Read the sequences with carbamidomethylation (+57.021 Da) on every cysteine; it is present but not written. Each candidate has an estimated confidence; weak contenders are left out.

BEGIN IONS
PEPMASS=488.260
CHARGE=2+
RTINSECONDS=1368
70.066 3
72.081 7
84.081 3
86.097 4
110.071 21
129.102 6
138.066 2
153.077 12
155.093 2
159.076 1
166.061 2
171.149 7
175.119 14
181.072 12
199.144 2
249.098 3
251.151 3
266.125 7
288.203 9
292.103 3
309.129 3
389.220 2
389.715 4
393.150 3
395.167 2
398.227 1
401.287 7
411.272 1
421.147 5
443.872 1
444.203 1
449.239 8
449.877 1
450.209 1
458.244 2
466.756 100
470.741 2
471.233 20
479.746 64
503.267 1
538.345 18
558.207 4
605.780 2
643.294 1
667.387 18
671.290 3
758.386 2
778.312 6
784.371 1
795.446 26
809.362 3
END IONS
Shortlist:
- (carb)-HQEHILR	0.90
Chemical formula: C41H66N16O12 | Monoisotopic mass: 974.5046 Da | Cleavages seen: 6 of 6 | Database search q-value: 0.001 | Taxon: Homo sapiens | Precursor neutral mass: 974.505 Da | Residues whose order the peaks leave open: none
Peak annotations: 86.097 (immonium L/I); 110.071 (immonium H); 153.077 (a1); 175.119 (y1); 181.072 (b1); 251.151 (int. HI); 288.203 (y2); 292.103 (b2-NH3); 309.129 (b2); 389.220 (y6-H2O++); 389.715 (y6-NH3++); 395.167 (int. QEH); 398.227 (y6++); 401.287 (y3); 421.147 (b3-NH3); 479.746 (precursor-NH3++); 538.345 (y4); 558.207 (b4-NH3); 667.387 (y5); 671.290 (b5-NH3); 784.371 (b6-NH3); 795.446 (y6)

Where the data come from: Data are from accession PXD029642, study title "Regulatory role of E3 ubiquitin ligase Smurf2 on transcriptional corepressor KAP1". Source species: Homo sapiens. Sample conditions: strain: HEK293T; material: cells; genotype: FLAG-KAP1 overexpression. Digestion: trypsin. Instrument: Q Exactive; fragmentation: HCD.